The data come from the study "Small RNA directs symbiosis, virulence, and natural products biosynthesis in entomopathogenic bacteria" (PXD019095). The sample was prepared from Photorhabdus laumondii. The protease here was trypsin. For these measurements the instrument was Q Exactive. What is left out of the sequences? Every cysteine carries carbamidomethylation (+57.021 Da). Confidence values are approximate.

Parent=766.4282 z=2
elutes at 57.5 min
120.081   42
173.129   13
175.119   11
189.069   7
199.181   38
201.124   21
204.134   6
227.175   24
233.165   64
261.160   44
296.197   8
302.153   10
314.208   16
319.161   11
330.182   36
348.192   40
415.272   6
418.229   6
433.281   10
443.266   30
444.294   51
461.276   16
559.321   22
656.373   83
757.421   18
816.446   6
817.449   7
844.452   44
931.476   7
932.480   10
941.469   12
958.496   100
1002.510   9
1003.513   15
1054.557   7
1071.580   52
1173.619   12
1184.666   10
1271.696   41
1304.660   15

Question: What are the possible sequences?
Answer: FISLLNSTPN[Deamidated]GVIR, probability 99%

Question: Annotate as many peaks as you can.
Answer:
  958.496 y9
  656.373 y6
  233.165 a2
  1071.580 y10
  444.294 y4
  261.160 b2
  844.452 y8
  120.081 imm. F
  1271.696 y12
  348.192 b3
  199.181 int. LL-CO
  330.182 b3-H2O
  443.266 b4-H2O
  227.175 int. LL
  559.321 y5
  201.124 int. IS
  757.421 y7
  314.208 int. ISL
  461.276 b4
  173.129 int. IS-CO
  941.469 y9-NH3
  175.119 y1
  1184.666 y11
  433.281 a4
  296.197 int. ISL-H2O
  1054.557 y10-NH3

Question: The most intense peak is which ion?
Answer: The peak at m/z 958.496 comes from y9, that is, the last 9 residues (NSTPNGVIR), charge 1+.